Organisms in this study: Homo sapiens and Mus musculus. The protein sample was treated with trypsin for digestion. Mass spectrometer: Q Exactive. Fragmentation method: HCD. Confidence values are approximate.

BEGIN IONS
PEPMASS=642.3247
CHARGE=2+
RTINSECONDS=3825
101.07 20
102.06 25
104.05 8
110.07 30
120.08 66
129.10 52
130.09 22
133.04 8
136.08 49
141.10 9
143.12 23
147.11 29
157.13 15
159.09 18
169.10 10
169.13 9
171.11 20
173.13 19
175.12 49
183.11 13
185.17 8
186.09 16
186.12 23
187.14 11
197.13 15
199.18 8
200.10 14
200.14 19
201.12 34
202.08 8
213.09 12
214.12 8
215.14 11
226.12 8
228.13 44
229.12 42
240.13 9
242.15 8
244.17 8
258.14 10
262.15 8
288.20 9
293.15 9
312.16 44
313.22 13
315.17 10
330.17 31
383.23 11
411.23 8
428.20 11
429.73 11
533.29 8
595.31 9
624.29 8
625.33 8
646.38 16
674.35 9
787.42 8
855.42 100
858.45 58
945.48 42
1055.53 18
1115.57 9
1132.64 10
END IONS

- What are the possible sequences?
  VETVPYLFC[+57.0215]R
Confidence: 98%

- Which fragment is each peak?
  - y(1), 175.12
- y(4), 595.31
- y(6), 855.42
- y(8), 1055.53
- b(2), 229.12
- b(3), 330.17
- b(3)-H2O, 312.16
- b(4)-H2O, 411.23
- a(2), 201.12
- immonium E, 102.06
- immonium F, 120.08
- immonium C(cam), 133.04
- immonium Y, 136.08

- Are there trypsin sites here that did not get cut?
  There are none.

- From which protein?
  Astrotactin-2 (ASTN2, O75129, Homo sapiens), residues 1290 to 1299.